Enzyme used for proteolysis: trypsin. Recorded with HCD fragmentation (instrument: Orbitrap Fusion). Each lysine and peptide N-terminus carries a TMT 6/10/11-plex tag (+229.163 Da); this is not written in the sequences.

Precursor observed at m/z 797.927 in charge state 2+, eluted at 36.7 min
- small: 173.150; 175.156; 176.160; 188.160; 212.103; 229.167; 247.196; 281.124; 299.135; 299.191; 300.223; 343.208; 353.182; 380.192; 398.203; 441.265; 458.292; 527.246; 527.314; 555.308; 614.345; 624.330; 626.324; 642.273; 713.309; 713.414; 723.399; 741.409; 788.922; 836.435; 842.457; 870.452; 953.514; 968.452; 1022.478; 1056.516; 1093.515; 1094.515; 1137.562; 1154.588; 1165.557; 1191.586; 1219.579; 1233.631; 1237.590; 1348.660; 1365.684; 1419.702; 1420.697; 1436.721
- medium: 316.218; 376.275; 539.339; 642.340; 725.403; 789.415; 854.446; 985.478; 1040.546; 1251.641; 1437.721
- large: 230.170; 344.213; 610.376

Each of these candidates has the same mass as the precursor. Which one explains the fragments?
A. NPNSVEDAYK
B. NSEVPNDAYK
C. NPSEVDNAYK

A
Count of matched b and y ions: 19 for A, 11 for B and 11 for C.

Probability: 0.99
Explained peaks:
| m/z | ion |
|---|---|
| 212.103 | internal PN |
| 230.170 | tag ion |
| 281.124 | internal PNS-H2O |
| 299.135 | internal PNS |
| 316.218 | a1 |
| 344.213 | b1 |
| 376.275 | y1 |
| 398.203 | internal PNSV |
| 441.265 | b2 |
| 527.246 | internal PNSVE |
| 527.314 | a3 |
| 539.339 | y2 |
| 555.308 | b3 |
| 610.376 | y3 |
| 614.345 | a4 |
| 624.330 | b4-H2O |
| 626.324 | y9 2+ |
| 642.273 | internal PNSVED |
| 642.340 | b4 |
| 713.414 | a5 |
| 723.399 | b5-H2O |
| 725.403 | y4 |
| 741.409 | b5 |
| 788.922 | p-H2O 2+ |
| 789.415 | p-NH3 2+ |
| 836.435 | y5-H2O |
| 842.457 | a6 |
| 854.446 | y5 |
| 870.452 | b6 |
| 953.514 | y6 |
| 968.452 | b7-NH3 |
| 985.478 | b7 |
| 1040.546 | y7 |
| 1056.516 | b8 |
| 1137.562 | y8-NH3 |
| 1154.588 | y8 |
| 1191.586 | a9 |
| 1219.579 | b9 |
| 1233.631 | y9-H2O |
| 1251.641 | y9 |